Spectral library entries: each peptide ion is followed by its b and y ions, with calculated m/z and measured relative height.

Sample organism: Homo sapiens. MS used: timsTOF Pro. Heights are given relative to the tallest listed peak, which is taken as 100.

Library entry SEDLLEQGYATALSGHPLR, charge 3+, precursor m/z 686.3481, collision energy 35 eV
(217.08,34.3) = b2
(332.11,55.5) = b3
(385.26,18.2) = y3
(445.19,26.7) = b4
(511.79,31.0) = y10^2
(522.31,31.0) = y4
(558.28,15.5) = b5
(579.34,31.0) = y5
(593.32,46.2) = y11^2
(621.83,36.0) = y12^2
(666.37,30.4) = y6
(685.86,46.9) = y13^2
(750.38,27.1) = y14^2
(779.45,39.6) = y7
(806.93,21.8) = y15^2
(850.49,34.3) = y8
(863.47,40.3) = y16^2
(872.40,27.4) = b8
(951.54,100.0) = y9
(1022.57,11.9) = y10
(1035.46,11.2) = b9
(1185.64,38.3) = y11
(1242.66,22.4) = y12

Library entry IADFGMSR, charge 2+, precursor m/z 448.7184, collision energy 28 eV
(300.16,34.4) = b3
(450.21,57.1) = y4
(504.25,73.4) = b5
(597.28,93.5) = y5
(635.29,7.8) = b6
(712.31,100.0) = y6
(722.32,30.5) = b7
(783.35,72.7) = y7

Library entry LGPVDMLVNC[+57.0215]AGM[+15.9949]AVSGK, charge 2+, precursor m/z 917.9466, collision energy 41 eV
(482.26,100.0) = b5
(608.31,84.3) = y6
(665.33,39.1) = y7
(736.37,30.4) = y8
(896.40,48.7) = y9
(1010.44,33.9) = y10
(1170.56,68.7) = b11
(1374.62,27.0) = b13
(1468.66,47.8) = y14

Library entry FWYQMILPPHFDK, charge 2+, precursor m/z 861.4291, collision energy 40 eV
(334.15,56.3) = b2
(497.22,43.7) = b3
(546.27,28.4) = y4
(625.28,42.6) = b4
(740.37,100.0) = y6
(756.32,54.6) = b5
(853.46,29.5) = y7
(869.40,30.6) = b6
(966.54,46.5) = y8
(982.49,56.3) = b7
(1097.58,57.9) = y9
(1225.64,50.8) = y10
(1388.70,6.6) = y11

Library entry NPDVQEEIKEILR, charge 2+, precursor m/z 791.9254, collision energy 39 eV
(212.10,40.5) = b2
(288.20,32.9) = y2
(327.13,46.4) = b3
(401.29,39.7) = y3
(426.20,100.0) = b4
(530.33,43.9) = y4
(554.26,35.9) = b5
(658.42,57.8) = y5
(683.30,22.8) = b6
(771.51,39.7) = y6
(812.34,31.6) = b7
(900.55,38.8) = y7
(925.43,30.4) = b8
(1029.59,66.7) = y8
(1053.52,8.0) = b9
(1157.65,39.7) = y9
(1182.56,34.6) = b10
(1256.72,32.9) = y10
(1371.75,20.3) = y11

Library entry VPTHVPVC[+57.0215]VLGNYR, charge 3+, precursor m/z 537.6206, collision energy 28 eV
(338.18,68.5) = y2
(435.24,53.6) = b4
(445.73,50.0) = b8^2
(509.25,35.1) = y4
(534.30,73.8) = b5
(622.33,100.0) = y5
(631.36,72.6) = b6
(721.40,60.7) = y6
(730.42,36.3) = b7
(756.39,10.7) = y13^2
(881.43,23.8) = y7
(890.46,42.8) = b8
(1077.55,38.1) = y9

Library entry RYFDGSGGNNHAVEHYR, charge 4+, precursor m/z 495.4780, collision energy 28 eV
(320.15,60.3) = b5^2
(320.17,55.7) = b2
(338.18,74.0) = y2
(456.23,61.1) = y7^2
(467.24,86.3) = b3
(475.24,72.5) = y3
(582.27,61.8) = b4
(598.78,6.9) = y10^2
(604.28,71.8) = y4
(627.29,100.0) = y11^2
(639.29,39.7) = b5
(703.35,90.1) = y5
(726.32,54.2) = b6
(774.39,63.4) = y6
(911.45,50.4) = y7

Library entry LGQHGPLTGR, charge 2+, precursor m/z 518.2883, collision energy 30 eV
(333.19,36.1) = y3
(436.23,46.8) = b4
(493.25,8.3) = b5
(543.32,100.0) = y5
(600.35,75.4) = y6
(737.41,39.8) = y7
(804.44,38.9) = b8
(922.49,11.1) = y9

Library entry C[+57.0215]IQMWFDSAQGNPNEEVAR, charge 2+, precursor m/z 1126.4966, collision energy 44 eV
(402.18,36.1) = b3
(474.27,54.6) = y4
(533.22,35.5) = b4
(603.31,45.4) = y5
(717.35,35.5) = y6
(719.30,78.1) = b5
(814.41,53.6) = y7
(866.37,100.0) = b6
(928.45,29.5) = y8
(981.40,15.8) = b7
(985.47,61.8) = y9
(1068.43,36.1) = b8
(1113.53,43.2) = y10
(1184.57,35.5) = y11
(1267.52,43.2) = b10
(1271.60,43.7) = y12
(1324.54,30.6) = b11
(1386.62,29.0) = y13